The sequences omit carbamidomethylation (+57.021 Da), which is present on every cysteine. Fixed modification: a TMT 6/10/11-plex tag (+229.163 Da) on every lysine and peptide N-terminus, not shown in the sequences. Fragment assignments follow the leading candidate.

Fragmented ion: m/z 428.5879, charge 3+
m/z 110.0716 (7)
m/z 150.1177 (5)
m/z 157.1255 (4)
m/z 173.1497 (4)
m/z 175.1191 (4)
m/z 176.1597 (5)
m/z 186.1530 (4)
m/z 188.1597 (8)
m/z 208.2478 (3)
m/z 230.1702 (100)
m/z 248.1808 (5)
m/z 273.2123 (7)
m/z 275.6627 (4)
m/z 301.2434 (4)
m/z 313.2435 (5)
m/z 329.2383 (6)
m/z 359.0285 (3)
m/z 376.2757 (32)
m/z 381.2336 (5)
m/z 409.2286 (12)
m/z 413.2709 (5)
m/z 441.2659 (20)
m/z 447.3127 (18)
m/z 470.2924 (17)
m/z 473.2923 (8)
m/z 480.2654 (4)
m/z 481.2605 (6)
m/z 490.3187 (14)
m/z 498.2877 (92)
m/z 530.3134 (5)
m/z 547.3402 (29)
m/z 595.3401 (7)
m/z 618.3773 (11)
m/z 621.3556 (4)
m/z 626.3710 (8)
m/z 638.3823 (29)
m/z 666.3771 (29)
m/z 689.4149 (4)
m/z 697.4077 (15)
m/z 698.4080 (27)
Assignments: 376.28 -> y1, 490.32 -> y2, 547.34 -> y3, 618.38 -> y4, 689.41 -> y5, 441.27 -> b2, 498.29 -> b3, 595.34 -> b4, 666.38 -> b5, 473.29 -> y2-NH3, 530.31 -> y3-NH3, 481.26 -> b3-NH3, 413.27 -> a2, 470.29 -> a3, 638.38 -> a5, 230.17 -> tag ion
Likeliest peptide: PNGPAAGNK - firm, 99%
Precursor mass error: +1.5 ppm | Share of listed intensity explained: 70% | Bond coverage: 7 of 8 | Source protein: Ras-related protein Rab-5C (RAB5C, P51148) | Position in protein: 10-18 | Neutral mass: 1282.742 Da | Residues the ladder does not order: P1-N2

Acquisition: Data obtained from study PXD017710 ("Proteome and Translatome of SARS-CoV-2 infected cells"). Sampled organism(s): Homo sapiens. The sample: run type: fraction series; material: cells; fraction: 5. Digestion: trypsin. The instrument in this experiment was Q Exactive HF; ions were fragmented by HCD.